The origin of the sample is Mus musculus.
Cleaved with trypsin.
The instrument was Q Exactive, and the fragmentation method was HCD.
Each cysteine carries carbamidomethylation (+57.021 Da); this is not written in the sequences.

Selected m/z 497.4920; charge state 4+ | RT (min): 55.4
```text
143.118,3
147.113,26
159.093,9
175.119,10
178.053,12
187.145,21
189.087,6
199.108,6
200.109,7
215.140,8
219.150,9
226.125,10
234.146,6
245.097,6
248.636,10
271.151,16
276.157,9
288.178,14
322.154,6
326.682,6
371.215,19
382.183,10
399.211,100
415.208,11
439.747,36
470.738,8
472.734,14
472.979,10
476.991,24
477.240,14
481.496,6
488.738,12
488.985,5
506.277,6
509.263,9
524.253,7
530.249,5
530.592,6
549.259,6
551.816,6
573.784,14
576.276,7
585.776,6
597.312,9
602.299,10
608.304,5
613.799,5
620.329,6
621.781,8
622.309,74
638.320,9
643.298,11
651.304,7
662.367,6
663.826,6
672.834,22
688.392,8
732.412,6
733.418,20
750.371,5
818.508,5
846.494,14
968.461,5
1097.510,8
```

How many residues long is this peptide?
16 residues.

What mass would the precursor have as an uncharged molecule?
Take the m/z, subtract 1.00728, multiply what remains by 4, and you get 1985.939 Da.

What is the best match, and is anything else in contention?
RNQPM[+15.9949]TPEAVRDNWEK (0.99)

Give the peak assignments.
| m/z | ion |
|---|---|
| 147.113 | y1 |
| 276.157 | y2 |
| 576.276 | y4 |
| 509.263 | y8^2 |
| 573.784 | y9^2 |
| 622.309 | y10^2 |
| 415.208 | y10^3 |
| 672.834 | y11^2 |
| 530.249 | y13^3 |
| 271.151 | b2 |
| 399.211 | b3 |
| 200.109 | b3^2 |
| 248.636 | b4^2 |
| 643.298 | b5 |
| 322.154 | b5^2 |
| 613.799 | y10-NH3^2 |
| 663.826 | y11-H2O^2 |
| 382.183 | b3-NH3 |
| 371.215 | a3 |
| 481.496 | p-CH4SO^4 |
| 199.108 | internal TP |
| 245.097 | internal PM[+15.9949] |
| 159.093 | immonium W |

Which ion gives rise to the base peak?
Ion b3 is the peak at m/z 399.211: the first 3 residues (RNQ), charge 1+.